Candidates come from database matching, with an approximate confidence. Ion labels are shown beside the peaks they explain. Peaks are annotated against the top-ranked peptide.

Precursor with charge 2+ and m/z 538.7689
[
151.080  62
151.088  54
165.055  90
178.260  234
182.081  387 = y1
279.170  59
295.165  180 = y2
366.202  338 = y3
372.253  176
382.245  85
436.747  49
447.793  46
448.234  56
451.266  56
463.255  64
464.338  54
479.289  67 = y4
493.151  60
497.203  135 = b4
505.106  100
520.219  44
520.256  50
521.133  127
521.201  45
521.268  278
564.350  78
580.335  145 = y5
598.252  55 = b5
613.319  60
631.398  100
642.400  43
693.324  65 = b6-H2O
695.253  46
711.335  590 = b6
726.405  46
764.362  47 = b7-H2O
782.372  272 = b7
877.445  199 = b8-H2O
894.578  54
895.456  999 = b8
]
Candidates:
1. YFGETIALY	99%
PTMs: none; Theoretical neutral mass: 1075.5226 Da; Precursor mass error: +0.6 ppm; Protein match: Anoctamin-10 (ANO10, Q9NW15); Location: 203-211; Species: Homo sapiens

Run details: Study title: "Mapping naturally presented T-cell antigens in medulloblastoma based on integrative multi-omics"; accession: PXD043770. Sampled organism(s): Homo sapiens. Experimental condition: material: brain tumor tissue; clinical group: medulloblastoma; extract: HLA class I immunoprecipitation (W6/32). A protease was not used on the sample before the peptides were measured. These are CID spectra acquired on Orbitrap Fusion Lumos.